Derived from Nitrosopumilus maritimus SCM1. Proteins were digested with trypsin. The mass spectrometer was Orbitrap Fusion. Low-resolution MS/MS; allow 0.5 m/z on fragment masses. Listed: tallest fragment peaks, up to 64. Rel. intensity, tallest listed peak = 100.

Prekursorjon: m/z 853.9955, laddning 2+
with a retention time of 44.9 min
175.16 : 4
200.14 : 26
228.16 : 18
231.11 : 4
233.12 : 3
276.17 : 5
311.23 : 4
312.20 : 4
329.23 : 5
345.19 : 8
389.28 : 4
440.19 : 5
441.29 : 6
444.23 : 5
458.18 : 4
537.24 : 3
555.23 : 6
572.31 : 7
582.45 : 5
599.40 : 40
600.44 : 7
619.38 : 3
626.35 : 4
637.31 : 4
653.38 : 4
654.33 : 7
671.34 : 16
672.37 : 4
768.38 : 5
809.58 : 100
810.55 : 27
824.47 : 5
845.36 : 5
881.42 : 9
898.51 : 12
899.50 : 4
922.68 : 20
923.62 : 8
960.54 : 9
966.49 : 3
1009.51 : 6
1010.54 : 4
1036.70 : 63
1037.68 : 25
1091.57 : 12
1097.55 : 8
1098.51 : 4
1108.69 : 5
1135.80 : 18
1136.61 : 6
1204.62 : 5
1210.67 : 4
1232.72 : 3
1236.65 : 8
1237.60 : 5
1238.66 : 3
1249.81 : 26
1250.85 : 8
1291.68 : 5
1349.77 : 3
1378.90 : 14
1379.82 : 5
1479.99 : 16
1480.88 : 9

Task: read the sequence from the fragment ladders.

From precursor m/z 853.9955 and charge 2+, the neutral mass comes to 1705.976 Da.

From the C-terminus, the y series, with water plus one proton (19.018) as its origin:
y1 175.16: +156.14 = R
y2 276.17: +101.01 = T
y3 389.28: +113.11 = L/I
y5 599.40: +210.12 = a gap that may be L/I + P (this step gives no order)
y7 809.58: +210.18 = a gap that may be L/I + P (this step gives no order)
y8 922.68: +113.10 = L/I
y9 1036.70: +114.02 = N
y10 1135.80: +99.10 = V
y11 1249.81: +114.01 = N
y12 1378.90: +129.09 = E
y13 1479.99: +101.09 = T
Final y -> MH+: 226.99 = a gap that may be A + R, or K/Q + V, or L/I + N (this step gives no order)

b ladder, starting at 1.007 for a proton, read from the N-terminus:
b2 228.16: +227.15 = a gap that may be A + R, or K/Q + V, or L/I + N (this step gives no order)
b3 329.23: +101.07 = T
b4 458.18: +128.95 = E
b5 572.31: +114.13 = N
b6 671.34: +99.03 = V
b8 898.51: +227.17 = a gap that may be A + R, or K/Q + V, or L/I + N (this step gives no order)
b10 1108.69: +210.18 = a gap that may be L/I + P (this step gives no order)

What the steps support is <gap 227.15>TENVNL<gap 210.18><gap 210.12>LTR; they leave the rest open. I and L are not distinguished.

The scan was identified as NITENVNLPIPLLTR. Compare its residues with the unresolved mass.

227.15: NI, 227.127 by calculation
210.18: PI, 210.137 by calculation
210.12: PL, 210.137 by calculation
Peptide mass: 1705.973 Da (calculated).

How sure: 99%
Annotation:
  809.58 y7
  1036.70 y9
  599.40 y5
  810.55 y7 iso1
  200.14 a2
  1249.81 y11
  1037.68 y9 iso1
  922.68 y8
  228.16 b2
  1135.80 y10
  671.34 b6
  1479.99 y13
  1378.90 y12
  898.51 b8
  1091.57 b10-NH3
  1480.88 y13 iso1
  881.42 b8-NH3
  923.62 y8 iso1
  1250.85 y11 iso1
  654.33 b6-NH3
  600.44 y5 iso1
  572.31 b5
  555.23 b5-NH3
  441.29 b4-NH3
  1136.61 y10 iso1
  1108.69 b10
  329.23 b3
  1379.82 y12 iso1
  440.19 b4-H2O
  582.45 y5-NH3
  276.17 y2
  768.38 b7-NH3
  175.16 y1
  312.20 b3-NH3
  899.50 b8 iso1
  389.28 y3
  458.18 b4
  311.23 b3-H2O
  653.38 b6-H2O
  672.37 b6 iso1
  1232.72 y11-NH3